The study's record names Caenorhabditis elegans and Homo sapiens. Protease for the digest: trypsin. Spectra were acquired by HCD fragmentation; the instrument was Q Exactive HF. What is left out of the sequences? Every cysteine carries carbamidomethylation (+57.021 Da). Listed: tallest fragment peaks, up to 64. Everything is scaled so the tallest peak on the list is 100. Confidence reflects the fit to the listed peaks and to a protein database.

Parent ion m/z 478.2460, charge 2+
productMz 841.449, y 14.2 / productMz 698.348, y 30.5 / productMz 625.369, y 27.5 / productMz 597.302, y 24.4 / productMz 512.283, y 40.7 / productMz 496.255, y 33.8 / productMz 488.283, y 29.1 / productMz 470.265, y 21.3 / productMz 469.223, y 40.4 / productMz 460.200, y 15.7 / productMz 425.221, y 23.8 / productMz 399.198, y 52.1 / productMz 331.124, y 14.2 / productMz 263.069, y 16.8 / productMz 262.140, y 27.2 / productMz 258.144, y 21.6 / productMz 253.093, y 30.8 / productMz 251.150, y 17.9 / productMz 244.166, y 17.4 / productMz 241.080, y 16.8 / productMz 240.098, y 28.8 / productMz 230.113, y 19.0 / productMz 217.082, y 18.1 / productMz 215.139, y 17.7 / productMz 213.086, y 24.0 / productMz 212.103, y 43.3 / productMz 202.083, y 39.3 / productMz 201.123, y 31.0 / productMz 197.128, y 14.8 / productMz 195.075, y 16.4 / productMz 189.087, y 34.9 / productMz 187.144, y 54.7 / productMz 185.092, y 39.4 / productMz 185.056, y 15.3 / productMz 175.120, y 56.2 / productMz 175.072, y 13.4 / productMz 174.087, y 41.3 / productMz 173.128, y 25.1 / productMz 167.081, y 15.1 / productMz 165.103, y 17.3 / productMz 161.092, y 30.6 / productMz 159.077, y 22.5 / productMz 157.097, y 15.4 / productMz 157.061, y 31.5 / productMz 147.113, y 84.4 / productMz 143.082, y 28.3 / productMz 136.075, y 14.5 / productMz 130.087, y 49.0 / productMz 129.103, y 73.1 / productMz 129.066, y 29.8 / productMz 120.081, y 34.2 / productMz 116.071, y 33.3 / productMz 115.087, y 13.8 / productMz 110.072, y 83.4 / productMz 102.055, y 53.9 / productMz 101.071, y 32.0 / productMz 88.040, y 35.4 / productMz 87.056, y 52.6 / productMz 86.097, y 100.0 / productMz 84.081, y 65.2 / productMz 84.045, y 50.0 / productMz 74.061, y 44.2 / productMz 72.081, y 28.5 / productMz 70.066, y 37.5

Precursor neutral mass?
954.477 Da, calculated as (m/z − 1.00728) × 2.

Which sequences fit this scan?
NSEILHDK
Confidence: firm
Other contenders: -

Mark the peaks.
Imm-L/I	86.097
y1	147.113
Imm-H	110.072
y1-H2O	129.103
Imm-K-NH3	84.081
Imm-E	102.055
a1	87.056
y3	399.198
Imm-E-H2O	84.045
y1-NH3	130.087
a2	174.087
y4	512.283
b2	202.083
Imm-D	88.040
y5	625.369
y2	262.140
b2-NH3	185.056
y7	841.449
b3	331.124

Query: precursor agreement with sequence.
Theoretical m/z = 478.2458, thus error = +0.4 ppm.

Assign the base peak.
Ion: Imm-L/I. m/z: 86.097. Corresponds to the immonium ion of leucine or isoleucine.

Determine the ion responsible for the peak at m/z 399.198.
m/z 399.198 is assigned as y3, that is, the last 3 residues (HDK), charge 1+.

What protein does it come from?
Putative 1-acyl-sn-glycerol-3-phosphate acyltransferase acl-1 (acl-1, Q93841, Caenorhabditis elegans), residues 78 to 85.